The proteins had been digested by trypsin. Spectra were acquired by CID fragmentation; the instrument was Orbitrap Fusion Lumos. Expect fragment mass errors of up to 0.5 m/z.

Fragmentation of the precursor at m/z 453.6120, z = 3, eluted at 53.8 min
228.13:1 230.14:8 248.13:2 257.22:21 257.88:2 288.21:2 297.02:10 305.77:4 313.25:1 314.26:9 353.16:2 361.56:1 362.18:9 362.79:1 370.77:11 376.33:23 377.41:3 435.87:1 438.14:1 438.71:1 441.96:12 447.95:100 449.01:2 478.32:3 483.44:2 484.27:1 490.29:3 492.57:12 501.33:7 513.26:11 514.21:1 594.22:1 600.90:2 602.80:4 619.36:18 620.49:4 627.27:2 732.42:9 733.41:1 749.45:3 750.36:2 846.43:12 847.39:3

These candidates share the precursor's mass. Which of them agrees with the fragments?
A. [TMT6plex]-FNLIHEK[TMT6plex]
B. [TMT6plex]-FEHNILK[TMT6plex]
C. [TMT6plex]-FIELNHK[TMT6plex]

Best fit: C

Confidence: almost certain, 99%
Peak annotations: 376.33 -> y1+; 513.26 -> y2+; 257.22 -> y2++; 627.27 -> y3+; 314.26 -> y3++; 370.77 -> y4++; 490.29 -> b2+; 619.36 -> b3+; 732.42 -> b4+; 846.43 -> b5+; 492.57 -> b6++; 362.18 -> y4-NH3++ or y4-H2O++; 447.95 -> precursor-H2O+++; 377.41 -> y1+ isotope; 514.21 -> y2+ isotope; 620.49 -> b3+ isotope; 733.41 -> b4+ isotope; 847.39 -> b5+ isotope